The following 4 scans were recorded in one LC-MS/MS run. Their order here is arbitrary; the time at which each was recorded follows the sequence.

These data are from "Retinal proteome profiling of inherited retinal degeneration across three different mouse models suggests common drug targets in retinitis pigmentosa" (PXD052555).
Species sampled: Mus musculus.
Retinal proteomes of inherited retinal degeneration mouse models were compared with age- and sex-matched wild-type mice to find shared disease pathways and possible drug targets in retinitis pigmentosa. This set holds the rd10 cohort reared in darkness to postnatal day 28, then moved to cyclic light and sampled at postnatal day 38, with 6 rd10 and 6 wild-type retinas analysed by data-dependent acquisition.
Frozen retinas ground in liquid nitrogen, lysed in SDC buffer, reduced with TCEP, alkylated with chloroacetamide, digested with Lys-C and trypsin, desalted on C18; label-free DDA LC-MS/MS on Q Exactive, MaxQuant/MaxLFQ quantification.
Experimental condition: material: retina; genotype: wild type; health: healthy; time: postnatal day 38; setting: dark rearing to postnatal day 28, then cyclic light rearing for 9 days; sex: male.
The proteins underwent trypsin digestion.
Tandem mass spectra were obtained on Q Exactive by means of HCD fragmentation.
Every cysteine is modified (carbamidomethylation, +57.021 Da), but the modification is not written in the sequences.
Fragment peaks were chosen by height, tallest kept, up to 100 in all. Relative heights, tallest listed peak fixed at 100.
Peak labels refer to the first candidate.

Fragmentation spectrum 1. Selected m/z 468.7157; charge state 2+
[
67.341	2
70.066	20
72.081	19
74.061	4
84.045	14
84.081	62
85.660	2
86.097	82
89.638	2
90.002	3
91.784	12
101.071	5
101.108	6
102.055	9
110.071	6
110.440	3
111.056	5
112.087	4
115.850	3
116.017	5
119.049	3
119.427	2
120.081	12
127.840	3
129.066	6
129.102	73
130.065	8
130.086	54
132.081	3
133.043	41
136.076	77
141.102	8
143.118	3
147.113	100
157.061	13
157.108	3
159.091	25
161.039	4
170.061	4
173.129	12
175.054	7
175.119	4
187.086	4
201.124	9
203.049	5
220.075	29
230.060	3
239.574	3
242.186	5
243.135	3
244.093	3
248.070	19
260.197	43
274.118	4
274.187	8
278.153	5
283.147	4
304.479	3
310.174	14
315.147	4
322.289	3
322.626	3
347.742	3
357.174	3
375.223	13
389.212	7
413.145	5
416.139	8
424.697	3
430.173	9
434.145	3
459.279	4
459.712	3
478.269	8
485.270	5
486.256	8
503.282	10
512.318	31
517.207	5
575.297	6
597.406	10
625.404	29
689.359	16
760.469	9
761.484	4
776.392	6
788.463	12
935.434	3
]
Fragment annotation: {"y1": 147.113, "y2": 260.197, "y3": 375.223, "y4": 503.282, "y5": 689.359, "y6": 776.392, "b2": 248.070, "b3": 434.145, "y1-H2O": 129.102, "y1-NH3": 130.086, "y2-H2O": 242.186, "y4-H2O": 485.270, "y4-NH3": 486.256, "b2-H2O": 230.060, "b3-H2O": 416.139, "a1": 133.043, "a2": 220.075, "p-H2O++": 459.712, "internal QD": 244.093, "internal SW": 274.118, "internal WQ": 315.147, "internal QDL": 357.174, "internal WQD": 430.173, "internal SWQD": 517.207, "immonium Q-NH3": 84.045, "immonium K-NH3": 84.081, "immonium L/I": 86.097, "immonium Q": 101.071, "immonium K": 101.108, "immonium W": 159.091}
Peptide matches:
- CSWQDLK, probability 0.99
Retention time: 53.8 min

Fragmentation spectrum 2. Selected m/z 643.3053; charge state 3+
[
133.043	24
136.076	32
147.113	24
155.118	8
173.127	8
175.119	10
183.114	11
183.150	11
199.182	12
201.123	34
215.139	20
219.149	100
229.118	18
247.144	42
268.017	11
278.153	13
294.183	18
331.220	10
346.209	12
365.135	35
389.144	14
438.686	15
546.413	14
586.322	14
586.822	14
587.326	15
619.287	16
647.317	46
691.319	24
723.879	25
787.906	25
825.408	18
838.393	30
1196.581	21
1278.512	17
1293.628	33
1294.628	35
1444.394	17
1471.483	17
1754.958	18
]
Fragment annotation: {"y1": 147.113, "y2": 294.183, "y5": 691.319, "y6": 838.393, "y10": 1196.581, "y11": 1293.628, "y11++": 647.317, "b2": 247.144, "b3": 346.209, "a2": 219.149, "immonium C(cam)": 133.043, "y11 isotope": 1294.628}
Peptide matches:
- FVVECPSGTLFMHEFK, probability 0.99
Retention time: 109.3 min

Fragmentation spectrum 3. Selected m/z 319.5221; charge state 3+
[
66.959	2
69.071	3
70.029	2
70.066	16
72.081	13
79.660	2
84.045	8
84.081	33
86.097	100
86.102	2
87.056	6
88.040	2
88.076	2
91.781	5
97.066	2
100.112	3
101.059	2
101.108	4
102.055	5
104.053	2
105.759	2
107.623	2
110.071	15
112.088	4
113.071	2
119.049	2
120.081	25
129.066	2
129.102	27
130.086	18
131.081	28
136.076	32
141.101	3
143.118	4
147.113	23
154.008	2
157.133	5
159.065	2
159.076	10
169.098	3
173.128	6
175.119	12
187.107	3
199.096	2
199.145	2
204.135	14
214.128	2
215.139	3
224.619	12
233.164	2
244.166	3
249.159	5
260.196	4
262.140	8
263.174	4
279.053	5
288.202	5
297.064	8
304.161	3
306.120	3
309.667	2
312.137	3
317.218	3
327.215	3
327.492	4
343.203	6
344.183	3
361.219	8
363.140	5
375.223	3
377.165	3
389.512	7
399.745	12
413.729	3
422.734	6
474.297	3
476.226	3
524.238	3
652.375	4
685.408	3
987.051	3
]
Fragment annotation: {"y1": 147.113, "y2": 262.140, "y3": 375.223, "y6++": 343.203, "y7++": 399.745, "b2": 159.076, "y1-H2O": 129.102, "y1-NH3": 130.086, "a2": 131.081, "a3": 244.166, "internal LGR": 327.215, "immonium P": 70.066, "immonium K-NH3": 84.081, "immonium L/I": 86.097, "immonium D": 88.040, "immonium K": 101.108, "immonium R-NH3": 112.088}
Peptide matches:
- SALGRPLDK, probability 0.99
Retention time: 25.7 min

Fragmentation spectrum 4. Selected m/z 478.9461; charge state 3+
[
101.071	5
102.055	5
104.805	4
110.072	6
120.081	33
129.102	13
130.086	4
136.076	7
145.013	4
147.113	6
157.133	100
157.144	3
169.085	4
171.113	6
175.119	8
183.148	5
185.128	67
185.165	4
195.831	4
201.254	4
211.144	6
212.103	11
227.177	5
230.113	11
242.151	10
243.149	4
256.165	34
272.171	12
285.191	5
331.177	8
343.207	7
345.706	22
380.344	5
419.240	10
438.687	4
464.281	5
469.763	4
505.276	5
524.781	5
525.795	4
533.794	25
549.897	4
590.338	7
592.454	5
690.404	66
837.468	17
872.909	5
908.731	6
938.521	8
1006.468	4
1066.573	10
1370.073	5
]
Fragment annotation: {"y1": 175.119, "y2": 272.171, "y3": 343.207, "y6": 690.404, "y6++": 345.706, "y7": 837.468, "y7++": 419.240, "y8": 938.521, "y8++": 469.763, "y9++": 505.276, "y10": 1066.573, "y10++": 533.794, "y11++": 590.338, "b2": 185.128, "b3": 256.165, "a2": 157.133, "internal LG": 171.113, "internal PL-CO": 183.148, "internal PL": 211.144, "internal GAT-H2O": 212.103, "internal GAT": 230.113, "internal ALG": 242.151, "immonium H": 110.072, "immonium F": 120.081}
Peptide matches:
- ALALGATFPLHAPR, probability 0.99
Retention time: 92.5 min